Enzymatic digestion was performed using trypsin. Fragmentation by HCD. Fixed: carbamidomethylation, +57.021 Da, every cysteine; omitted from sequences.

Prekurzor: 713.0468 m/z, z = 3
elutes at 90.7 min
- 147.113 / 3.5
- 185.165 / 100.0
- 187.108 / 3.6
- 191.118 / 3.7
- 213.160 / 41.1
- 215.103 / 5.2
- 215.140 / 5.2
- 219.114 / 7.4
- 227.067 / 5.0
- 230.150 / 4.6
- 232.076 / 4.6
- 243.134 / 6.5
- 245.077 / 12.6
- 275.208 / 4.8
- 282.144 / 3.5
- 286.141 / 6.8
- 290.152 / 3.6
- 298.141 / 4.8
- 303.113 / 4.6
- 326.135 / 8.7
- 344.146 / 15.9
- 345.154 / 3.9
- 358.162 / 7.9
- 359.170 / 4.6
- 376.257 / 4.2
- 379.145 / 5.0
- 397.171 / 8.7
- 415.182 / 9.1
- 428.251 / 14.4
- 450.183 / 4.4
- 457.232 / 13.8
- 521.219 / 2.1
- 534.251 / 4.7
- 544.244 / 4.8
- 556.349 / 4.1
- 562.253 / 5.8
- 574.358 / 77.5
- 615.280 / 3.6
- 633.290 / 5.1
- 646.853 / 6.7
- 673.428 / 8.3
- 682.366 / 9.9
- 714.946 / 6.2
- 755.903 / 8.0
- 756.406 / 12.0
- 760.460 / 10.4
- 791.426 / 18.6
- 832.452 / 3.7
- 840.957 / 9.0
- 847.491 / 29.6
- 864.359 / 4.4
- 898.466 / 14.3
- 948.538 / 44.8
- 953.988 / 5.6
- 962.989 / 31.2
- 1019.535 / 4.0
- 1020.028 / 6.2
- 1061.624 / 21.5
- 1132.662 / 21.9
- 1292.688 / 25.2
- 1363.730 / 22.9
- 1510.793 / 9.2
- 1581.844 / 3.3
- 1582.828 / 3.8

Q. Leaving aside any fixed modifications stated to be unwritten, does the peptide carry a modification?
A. Negative.

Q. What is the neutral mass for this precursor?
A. It is 2136.119 Da, since (m/z − 1.00728) × 3 gives that value.

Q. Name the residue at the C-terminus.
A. K, lysine.

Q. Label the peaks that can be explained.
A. 147.113 y1 +K; 275.208 y2 +K; 376.257 y3 +T; 574.358 y5 +PT; 673.428 y6 +V; 760.460 y7 +S; 847.491 y8 +S; 948.538 y9 +T; 1061.624 y10 +L; 1132.662 y11 +A; 1292.688 y12 +C; 646.853 y12++; 1363.730 y13 +A; 682.366 y13++; 1510.793 y14 +F; 755.903 y14++; 1581.844 y15 +A; 791.426 y15++; 840.957 y16++ +V; 898.466 y17++ +D; 962.989 y18++ +E; 1019.535 y19++ +I; 213.160 b2 +VI; 457.232 b4 +ED; 230.150 y4-H2O++; 556.349 y5-H2O; 953.988 y18-H2O++; 185.165 a2; 187.108 int(SV); 191.118 int(AF-CO); 215.103 int(DV); 215.140 int(LT); 219.114 int(AF); 227.067 int(ED-H2O); 232.076 int(AC); 243.134 int(IE); 245.077 int(ED); 286.141 int(DVA); 290.152 int(AFA); 303.113 int(ACA); 326.135 int(EDV-H2O); 344.146 int(EDV); 358.162 int(IED); 379.145 int(FAC); 415.182 int(EDVA); 428.251 int(PTTK); 450.183 int(AFAC); 756.406 y14++ M+1; 1020.028 y19++ M+1

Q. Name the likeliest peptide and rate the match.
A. VIEDVAFACALTSSVPTTKK, high, 99%

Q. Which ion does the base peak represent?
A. The peak at m/z 185.165 comes from a2, that is, the first 2 residues (VI), charge 1+, minus CO.

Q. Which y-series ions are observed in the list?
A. y1, y2, y3, y5, y6, y7, y8, y9, y10, y11, y12, y13, y14, y15, y16, y17, y18 and y19.